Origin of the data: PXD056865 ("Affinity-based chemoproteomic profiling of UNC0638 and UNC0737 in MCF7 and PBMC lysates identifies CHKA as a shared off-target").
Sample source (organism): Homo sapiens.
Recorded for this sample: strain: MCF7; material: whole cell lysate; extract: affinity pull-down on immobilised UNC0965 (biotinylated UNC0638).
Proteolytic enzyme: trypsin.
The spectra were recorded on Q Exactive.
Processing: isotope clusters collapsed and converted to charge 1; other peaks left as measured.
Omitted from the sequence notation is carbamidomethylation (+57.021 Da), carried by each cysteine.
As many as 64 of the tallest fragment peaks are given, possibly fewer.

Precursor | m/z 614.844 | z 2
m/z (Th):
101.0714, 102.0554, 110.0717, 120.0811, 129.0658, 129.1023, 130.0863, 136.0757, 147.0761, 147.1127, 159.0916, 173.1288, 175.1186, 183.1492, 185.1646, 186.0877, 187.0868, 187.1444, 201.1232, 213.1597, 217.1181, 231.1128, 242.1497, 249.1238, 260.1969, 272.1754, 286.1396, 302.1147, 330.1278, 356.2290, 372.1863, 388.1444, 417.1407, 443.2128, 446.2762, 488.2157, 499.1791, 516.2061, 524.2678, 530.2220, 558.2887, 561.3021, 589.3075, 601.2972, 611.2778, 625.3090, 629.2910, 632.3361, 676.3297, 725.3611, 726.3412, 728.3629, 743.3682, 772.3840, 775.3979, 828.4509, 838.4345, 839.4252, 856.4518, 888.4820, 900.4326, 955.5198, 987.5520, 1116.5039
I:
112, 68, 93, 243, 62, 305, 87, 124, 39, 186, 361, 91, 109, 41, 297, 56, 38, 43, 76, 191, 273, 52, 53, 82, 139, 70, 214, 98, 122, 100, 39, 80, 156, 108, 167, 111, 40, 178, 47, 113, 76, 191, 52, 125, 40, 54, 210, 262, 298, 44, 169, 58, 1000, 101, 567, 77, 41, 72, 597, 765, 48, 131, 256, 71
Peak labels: 101.0714: a1; 129.1023: y1-H2O; 130.0863: y1-NH3; 147.1127: y1; 159.0916: imm W; 242.1497: b2; 260.1969: y2; 330.1278: int VDD; 417.1407: int DDW; 443.2128: int LVDD; 446.2762: y3; 516.2061: int VDDW; 530.2220: int DDWI; 561.3021: y4; 676.3297: y5; 775.3979: y6; 888.4820: y7; 987.5520: y8
Possible sequences: {"QIVLVDDWIK": "90%"}
Calculated mass: 1227.6863 Da | Cleavages seen: 8 of 9 | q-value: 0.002 | Source protein: ATP-dependent RNA helicase A (DHX9, Q08211) | Neutral mass: 1227.673 Da | Specificity: one end was not made by the enzyme | Order not shown by the fragments: Q1-I2